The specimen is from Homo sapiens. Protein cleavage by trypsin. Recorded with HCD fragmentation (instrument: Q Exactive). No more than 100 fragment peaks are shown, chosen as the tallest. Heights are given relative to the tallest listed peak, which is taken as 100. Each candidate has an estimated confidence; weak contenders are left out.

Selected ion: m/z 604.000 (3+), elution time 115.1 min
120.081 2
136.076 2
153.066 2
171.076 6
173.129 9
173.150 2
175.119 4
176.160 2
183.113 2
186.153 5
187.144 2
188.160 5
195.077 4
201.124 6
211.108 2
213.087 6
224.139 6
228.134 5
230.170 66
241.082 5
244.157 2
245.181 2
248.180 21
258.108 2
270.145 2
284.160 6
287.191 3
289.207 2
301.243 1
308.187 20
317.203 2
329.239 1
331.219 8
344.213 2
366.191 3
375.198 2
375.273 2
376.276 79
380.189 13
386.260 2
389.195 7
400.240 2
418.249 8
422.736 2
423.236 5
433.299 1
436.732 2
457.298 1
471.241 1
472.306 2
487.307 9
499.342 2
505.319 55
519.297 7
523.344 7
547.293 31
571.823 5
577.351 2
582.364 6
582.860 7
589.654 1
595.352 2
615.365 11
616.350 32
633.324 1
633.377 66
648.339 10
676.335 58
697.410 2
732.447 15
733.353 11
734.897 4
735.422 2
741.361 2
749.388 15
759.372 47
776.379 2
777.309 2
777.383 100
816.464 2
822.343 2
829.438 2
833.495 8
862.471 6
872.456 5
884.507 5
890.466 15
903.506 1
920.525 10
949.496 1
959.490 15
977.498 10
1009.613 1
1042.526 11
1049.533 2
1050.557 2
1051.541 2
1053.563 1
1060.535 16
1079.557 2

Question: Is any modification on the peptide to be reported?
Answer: Yes, as follows: a TMT 6/10/11-plex tag on the N-terminus and a TMT 6/10/11-plex tag on K12.

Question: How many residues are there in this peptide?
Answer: The peptide is 12 residues long.

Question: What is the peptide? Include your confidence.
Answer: (+229.16)-TSEETISTVQEK(+229.16)
Assignment confidence: high
Could also be: nothing close

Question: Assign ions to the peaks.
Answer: internal-IS-CO 173.129, internal-IS-H2O 183.113, internal-IS 201.124, internal-VQ 228.134, tag ion 230.170, y2-H2O²⁺ 244.157, internal-QE 258.108, y3-H2O²⁺ 308.187, b1 331.219, y1 376.276, b2-H2O 400.240, b2 418.249, y2-H2O 487.307, y2 505.319, a3 519.297, b3 547.293, y3-H2O 615.365, y3-NH3 616.350, y3 633.377, a4 648.339, b4 676.335, y4 732.447, a5 749.388, b5-H2O 759.372, b5 777.383, y5-NH3 816.464, y5 833.495, a6 862.471, b6-H2O 872.456, b6 890.466, y6-NH3 903.506, y6 920.525, b7-H2O 959.490, b7 977.498, b8-H2O 1060.535

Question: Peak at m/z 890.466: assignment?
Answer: You are looking at b6 at m/z 890.466, which corresponds to the first 6 residues (TSEETI), charge 1+.

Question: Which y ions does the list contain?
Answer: y1, y2, y3, y4, y5 and y6.

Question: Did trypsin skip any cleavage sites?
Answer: There are none.

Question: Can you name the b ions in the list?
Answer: b1, b2, b3, b4, b5, b6 and b7.